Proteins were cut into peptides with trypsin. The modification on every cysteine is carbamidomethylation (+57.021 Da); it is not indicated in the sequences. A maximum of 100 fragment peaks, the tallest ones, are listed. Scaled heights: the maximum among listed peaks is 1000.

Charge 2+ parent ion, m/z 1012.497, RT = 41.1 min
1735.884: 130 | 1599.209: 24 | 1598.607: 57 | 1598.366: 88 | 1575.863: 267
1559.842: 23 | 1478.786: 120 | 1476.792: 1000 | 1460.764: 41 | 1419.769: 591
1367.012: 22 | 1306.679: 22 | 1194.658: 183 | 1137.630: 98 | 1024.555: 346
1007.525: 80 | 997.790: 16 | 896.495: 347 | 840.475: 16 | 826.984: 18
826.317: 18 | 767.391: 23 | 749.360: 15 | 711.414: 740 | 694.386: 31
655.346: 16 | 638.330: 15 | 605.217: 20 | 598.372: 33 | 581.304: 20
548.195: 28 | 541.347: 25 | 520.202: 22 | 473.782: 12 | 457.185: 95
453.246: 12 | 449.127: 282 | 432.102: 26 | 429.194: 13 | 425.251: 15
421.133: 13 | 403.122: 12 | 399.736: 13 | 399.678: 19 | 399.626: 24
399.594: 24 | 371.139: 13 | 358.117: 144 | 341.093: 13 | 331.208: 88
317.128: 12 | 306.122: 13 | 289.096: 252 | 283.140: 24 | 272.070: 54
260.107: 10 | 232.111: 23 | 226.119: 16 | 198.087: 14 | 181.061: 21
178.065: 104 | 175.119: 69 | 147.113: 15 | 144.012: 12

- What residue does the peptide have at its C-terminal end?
  Arginine (R).

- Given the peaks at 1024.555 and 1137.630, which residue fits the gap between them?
  Taking the difference yields 113.075, in agreement with leucine or isoleucine (L/I), residue mass 113.084.

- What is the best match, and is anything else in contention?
  CQCVGPQGIQGQP(ox)GPIGVR
Posterior probability: 0.90

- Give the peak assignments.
  1476.792: y15
711.414: y7
1419.769: y14
896.495: y9
1024.555: y10
449.127: b3
1575.863: y16
289.096: b2
1194.658: y12
1735.884: y17
1137.630: y11
331.208: y3
1007.525: y10-NH3
175.119: y1
272.070: b2-NH3
598.372: y6
694.386: y7-NH3
548.195: b4
432.102: b3-NH3
541.347: y5
283.140: GPQ internal
232.111: CV-CO internal
520.202: a4
581.304: PQGIQG internal
605.217: b5
226.119: PQ internal
421.133: a3
317.128: CVG internal
260.107: CV internal